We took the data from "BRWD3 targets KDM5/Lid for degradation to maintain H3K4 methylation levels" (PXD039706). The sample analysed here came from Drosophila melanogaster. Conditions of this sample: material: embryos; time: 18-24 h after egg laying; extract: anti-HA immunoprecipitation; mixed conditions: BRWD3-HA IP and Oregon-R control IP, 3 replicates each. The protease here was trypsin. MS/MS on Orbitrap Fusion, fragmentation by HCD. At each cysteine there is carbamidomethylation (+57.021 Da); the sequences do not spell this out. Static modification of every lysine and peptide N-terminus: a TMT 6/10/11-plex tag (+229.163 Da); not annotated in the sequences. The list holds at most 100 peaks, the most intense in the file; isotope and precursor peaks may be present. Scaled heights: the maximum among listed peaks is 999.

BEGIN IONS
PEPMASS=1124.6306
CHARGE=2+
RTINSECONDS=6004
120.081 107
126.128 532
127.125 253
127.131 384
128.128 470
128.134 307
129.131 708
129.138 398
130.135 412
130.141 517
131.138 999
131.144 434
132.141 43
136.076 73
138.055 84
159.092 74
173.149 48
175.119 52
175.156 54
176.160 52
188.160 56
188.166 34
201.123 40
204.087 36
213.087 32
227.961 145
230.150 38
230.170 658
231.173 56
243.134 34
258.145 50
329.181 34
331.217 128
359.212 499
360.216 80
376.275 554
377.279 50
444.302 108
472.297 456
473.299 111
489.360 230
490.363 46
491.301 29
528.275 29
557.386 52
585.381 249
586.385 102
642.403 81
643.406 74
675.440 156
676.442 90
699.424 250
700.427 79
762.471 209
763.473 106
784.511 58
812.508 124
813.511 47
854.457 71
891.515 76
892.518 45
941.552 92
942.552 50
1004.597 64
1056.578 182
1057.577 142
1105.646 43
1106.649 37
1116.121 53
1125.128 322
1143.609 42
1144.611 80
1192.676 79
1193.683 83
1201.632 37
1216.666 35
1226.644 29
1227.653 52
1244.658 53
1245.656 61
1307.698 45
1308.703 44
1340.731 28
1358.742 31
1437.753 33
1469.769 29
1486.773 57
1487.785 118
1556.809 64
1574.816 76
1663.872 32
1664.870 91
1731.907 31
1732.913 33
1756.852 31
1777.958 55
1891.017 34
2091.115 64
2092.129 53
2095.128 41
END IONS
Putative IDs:
  ELLGGIEDSTLESWIK (prob. 99%)
Chemical formula: C96[13C]8H168N20[15N]2O32 | Bond coverage: 15 of 15 | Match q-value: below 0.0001 | Protein match: Eukaryotic translation initiation factor 3 subunit K (eIF3k, Q9W2D9) | Species: Drosophila melanogaster | Observed mass: 2247.247 Da
Fragment ions:
tag reporter: 126.128
tag reporter: 127.125
tag reporter: 127.131
tag reporter: 128.128
tag reporter: 128.134
tag reporter: 129.131
tag reporter: 129.138
tag reporter: 130.135
tag reporter: 130.141
tag reporter: 131.138
tag reporter: 131.144
tag reporter iso1: 132.141
immonium W: 159.092
tag ion: 230.170
tag ion iso1: 231.173
int(IE): 243.134
a1: 331.217
b1: 359.212
b1 iso1: 360.216
y1: 376.275
y1 iso1: 377.279
a2: 444.302
b2: 472.297
b2 iso1: 473.299
y2: 489.360
y2 iso1: 490.363
a3: 557.386
b3: 585.381
b3 iso1: 586.385
b4: 642.403
y3: 675.440
y3 iso1: 676.442
b5: 699.424
b5 iso1: 700.427
y4: 762.471
y4 iso1: 763.473
a6: 784.511
b6: 812.508
b6 iso1: 813.511
y5: 891.515
y5 iso1: 892.518
b7: 941.552
b7 iso1: 942.552
y6: 1004.597
b8: 1056.578
b8 iso1: 1057.577
y7: 1105.646
y7 iso1: 1106.649
p-NH3²⁺: 1116.121
b9: 1143.609
y8: 1192.676
y8 iso1: 1193.683
a10: 1216.666
b10-H2O: 1226.644
b10: 1244.658
b10 iso1: 1245.656
y9: 1307.698
y9 iso1: 1308.703
b12: 1486.773
y13: 1663.872